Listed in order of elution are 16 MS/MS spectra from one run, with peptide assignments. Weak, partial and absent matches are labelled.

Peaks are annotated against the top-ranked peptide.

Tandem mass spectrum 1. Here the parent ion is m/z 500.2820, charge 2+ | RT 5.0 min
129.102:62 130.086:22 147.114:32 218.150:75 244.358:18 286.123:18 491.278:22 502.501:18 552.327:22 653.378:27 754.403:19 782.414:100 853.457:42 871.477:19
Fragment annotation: 147.114 [y1+] | 218.150 [y2+] | 552.327 [b5+] | 653.378 [b6+] | 782.414 [b7+] | 853.457 [b8+] | 129.102 [y1-H2O+] | 130.086 [y1-NH3+] | 491.278 [parent-H2O++]
Suggested sequence: RPQGLTEAK
Match probability: 90%
Precursor mass error: -1.4 ppm | Bond coverage: 4 of 8 | Organism: Eubacterium maltosivorans

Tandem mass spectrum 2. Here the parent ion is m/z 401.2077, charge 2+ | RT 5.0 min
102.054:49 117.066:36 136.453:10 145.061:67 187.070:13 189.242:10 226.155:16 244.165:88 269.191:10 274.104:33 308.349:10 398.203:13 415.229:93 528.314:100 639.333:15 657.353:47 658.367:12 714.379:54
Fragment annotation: 244.165 [y2+] | 415.229 [y4+] | 528.314 [y5+] | 657.353 [y6+] | 714.379 [y7+] | 145.061 [b2+] | 274.104 [b3+] | 226.155 [y2-H2O+] | 398.203 [y4-NH3+] | 117.066 [a2+] | 187.070 [internal-GE] | 102.054 [imm E]
Suggested sequence: SGELGNPK
Match probability: 99%
Precursor mass error: -2.5 ppm | Bond coverage: 5 of 7 | Organism: Eubacterium maltosivorans

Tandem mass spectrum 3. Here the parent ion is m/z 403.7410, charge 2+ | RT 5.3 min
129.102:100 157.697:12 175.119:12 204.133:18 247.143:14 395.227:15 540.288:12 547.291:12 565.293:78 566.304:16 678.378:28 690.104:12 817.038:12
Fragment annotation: 204.133 [y2+] | 565.293 [y5+] | 678.378 [y6+] | 129.102 [y1-H2O+] | 547.291 [y5-H2O+] | 395.227 [parent-NH3++]
Suggested sequence: KIYPTGK
Match probability: 85%
Precursor mass error: -2.9 ppm | Bond coverage: 3 of 6 | Organism: Eubacterium maltosivorans

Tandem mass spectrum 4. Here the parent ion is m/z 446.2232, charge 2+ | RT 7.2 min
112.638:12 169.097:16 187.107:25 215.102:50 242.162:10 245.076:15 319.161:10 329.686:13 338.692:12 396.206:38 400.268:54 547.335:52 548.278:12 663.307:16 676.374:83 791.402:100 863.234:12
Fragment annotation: -
Suggested sequence: unknown

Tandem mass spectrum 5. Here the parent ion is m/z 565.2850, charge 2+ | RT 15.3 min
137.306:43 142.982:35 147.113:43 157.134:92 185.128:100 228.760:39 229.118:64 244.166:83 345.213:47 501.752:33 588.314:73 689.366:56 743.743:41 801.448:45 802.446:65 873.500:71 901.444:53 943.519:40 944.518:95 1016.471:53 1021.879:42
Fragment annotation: 147.113 [y1+] | 244.166 [y2+] | 345.213 [y3+] | 588.314 [y5+] | 901.444 [y8+] | 1016.471 [y9+] | 229.118 [b2+]
Suggested sequence: LDANQGWTPK
Match probability: 99%
Precursor mass error: -0.8 ppm | Bond coverage: 6 of 9 | Organism: Eubacterium maltosivorans

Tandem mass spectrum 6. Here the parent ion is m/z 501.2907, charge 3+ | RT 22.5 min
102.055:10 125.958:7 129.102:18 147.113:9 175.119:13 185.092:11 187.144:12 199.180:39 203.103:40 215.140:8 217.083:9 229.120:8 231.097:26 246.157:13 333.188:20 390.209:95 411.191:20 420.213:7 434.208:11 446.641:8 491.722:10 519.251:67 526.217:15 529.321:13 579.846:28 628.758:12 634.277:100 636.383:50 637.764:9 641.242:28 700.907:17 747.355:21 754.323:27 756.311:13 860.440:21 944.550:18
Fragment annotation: 147.113 [y1+] | 944.550 [y8+] | 529.321 [y9++] | 579.846 [y10++] | 636.383 [y11++] | 700.907 [y12++] | 231.097 [b2+] | 129.102 [y1-H2O+] | 203.103 [a2+] | 102.055 [imm E]
Suggested sequence: TELTLNALKNKEK
Match probability: 98%
Precursor mass error: -0.6 ppm | Bond coverage: 6 of 12 | Organism: Eubacterium maltosivorans

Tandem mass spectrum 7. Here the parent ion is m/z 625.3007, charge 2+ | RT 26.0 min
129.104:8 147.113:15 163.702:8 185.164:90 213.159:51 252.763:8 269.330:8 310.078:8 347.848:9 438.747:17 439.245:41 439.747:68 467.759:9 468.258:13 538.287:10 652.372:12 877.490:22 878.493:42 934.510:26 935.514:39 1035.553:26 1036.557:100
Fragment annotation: -
Suggested sequence: unknown

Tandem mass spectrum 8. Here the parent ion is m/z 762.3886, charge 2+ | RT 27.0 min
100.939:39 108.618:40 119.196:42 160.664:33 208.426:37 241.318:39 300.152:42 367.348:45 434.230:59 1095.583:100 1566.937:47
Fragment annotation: 434.230 [y4+] | 1095.583 [y10+] | 300.152 [b3+]
Suggested sequence: ADLENGYLTITASR
Match probability: 60%

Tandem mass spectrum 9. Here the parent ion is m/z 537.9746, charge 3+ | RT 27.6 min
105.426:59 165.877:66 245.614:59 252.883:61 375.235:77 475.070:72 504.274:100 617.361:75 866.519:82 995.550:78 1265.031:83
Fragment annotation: 375.235 [y3+] | 504.274 [y4+] | 617.361 [y5+] | 995.550 [b9+]
Suggested sequence: VIRPLTDAEIESIR
Match probability: 90%
Precursor mass error: +1.7 ppm | Bond coverage: 3 of 13 | Organism: Eubacterium maltosivorans

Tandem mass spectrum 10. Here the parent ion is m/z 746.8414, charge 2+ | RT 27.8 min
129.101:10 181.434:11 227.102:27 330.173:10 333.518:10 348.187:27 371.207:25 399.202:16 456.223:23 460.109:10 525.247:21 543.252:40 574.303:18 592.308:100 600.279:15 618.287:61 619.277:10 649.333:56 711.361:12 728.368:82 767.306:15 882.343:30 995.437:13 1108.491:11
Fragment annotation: 767.306 [y6+] | 882.343 [y7+] | 995.437 [y8+] | 1108.491 [y9+] | 619.277 [y10++]
Suggested sequence: SAPEIIDSMDQMR
Match probability: 90%
Precursor mass error: -1.0 ppm | Bond coverage: 5 of 12 | Organism: Eubacterium maltosivorans

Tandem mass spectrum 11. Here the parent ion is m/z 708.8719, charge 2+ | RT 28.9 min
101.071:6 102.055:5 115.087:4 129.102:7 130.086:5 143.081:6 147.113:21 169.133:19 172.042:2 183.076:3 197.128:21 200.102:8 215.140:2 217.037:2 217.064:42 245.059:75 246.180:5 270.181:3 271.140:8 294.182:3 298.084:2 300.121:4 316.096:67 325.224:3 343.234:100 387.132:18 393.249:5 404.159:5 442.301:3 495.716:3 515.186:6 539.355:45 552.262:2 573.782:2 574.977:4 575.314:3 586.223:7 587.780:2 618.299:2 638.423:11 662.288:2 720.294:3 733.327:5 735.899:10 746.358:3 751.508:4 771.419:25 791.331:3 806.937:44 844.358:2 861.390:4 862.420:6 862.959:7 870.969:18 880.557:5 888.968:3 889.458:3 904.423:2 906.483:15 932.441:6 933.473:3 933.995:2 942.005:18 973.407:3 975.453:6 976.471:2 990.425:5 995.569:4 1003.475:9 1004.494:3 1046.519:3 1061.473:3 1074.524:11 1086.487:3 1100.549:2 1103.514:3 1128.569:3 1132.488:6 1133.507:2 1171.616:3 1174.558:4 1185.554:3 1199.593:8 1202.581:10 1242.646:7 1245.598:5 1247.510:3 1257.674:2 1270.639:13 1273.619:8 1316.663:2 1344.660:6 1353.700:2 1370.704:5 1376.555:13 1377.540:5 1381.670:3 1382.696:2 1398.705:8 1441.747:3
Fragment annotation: -
Suggested sequence: none found

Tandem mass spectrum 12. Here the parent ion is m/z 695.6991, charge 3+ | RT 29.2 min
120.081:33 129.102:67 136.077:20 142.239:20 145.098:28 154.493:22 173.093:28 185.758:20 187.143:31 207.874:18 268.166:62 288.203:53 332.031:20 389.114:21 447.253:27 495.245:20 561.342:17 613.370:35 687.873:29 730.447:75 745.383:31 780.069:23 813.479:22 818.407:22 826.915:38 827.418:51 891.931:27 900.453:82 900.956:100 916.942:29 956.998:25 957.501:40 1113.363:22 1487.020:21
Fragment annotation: -
Suggested sequence: unidentified

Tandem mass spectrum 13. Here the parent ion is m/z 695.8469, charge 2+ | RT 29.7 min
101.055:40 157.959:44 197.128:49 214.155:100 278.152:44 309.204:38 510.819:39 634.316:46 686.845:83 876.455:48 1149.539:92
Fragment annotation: 278.152 [y2+] | 634.316 [y6+] | 876.455 [y8+] | 1149.539 [y11+] | 214.155 [a2+] | 686.845 [parent-H2O++]
Suggested sequence: QLSGEEIADAVMK
Match probability: 90%
Precursor mass error: -1.2 ppm | Bond coverage: 4 of 12 | Organism: Eubacterium maltosivorans

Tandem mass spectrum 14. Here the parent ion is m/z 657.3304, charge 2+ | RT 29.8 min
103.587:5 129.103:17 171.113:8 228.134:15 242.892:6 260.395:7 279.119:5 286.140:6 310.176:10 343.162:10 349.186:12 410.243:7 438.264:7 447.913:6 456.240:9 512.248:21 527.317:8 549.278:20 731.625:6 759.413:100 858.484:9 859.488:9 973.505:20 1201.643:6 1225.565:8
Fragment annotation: -
Suggested sequence: no reliable match

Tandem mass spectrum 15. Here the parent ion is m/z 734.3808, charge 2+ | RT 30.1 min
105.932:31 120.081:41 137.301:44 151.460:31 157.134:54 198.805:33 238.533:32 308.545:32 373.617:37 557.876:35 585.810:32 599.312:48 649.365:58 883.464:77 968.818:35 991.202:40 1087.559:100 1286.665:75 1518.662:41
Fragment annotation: -
Suggested sequence: not identified

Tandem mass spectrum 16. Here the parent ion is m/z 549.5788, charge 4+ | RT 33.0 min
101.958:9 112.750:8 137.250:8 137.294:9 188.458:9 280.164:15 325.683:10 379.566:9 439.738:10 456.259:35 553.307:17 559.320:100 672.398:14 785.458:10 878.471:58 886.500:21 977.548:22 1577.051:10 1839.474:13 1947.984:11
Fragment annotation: -
Suggested sequence: no peptide assigned
Several fragments fit a peptide of similar m/z: RGIEPPIDVLPSLSR (3+), giving 456.259 [b4+] | 553.307 [b5+] | 559.320 [y5+] | 878.471 [b8+] | 886.500 [y8+] | 977.548 [b9+]

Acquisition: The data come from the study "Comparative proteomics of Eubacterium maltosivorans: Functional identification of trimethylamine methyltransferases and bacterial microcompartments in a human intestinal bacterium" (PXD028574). The sample was obtained from Eubacterium maltosivorans. Eubacterium maltosivorans, a human gut bacterium, was grown on different quaternary amines (carnitine, choline, betaine) and a further condition to identify proteins such as trimethylamine methyltransferases and bacterial microcompartment proteins involved in their degradation. Each condition was done in two biological replicates and analysed by shotgun proteomics. Experimental condition: material: cells; medium: basal medium with 2.5 g/L peptone and 2.5 g/L yeast extract; treatment: carnitine; dose: 20 mM; time: late exponential phase. Proteins were cut into peptides with trypsin. The fragmentation method was HCD, and the measurements were made on Orbitrap Exploris 480.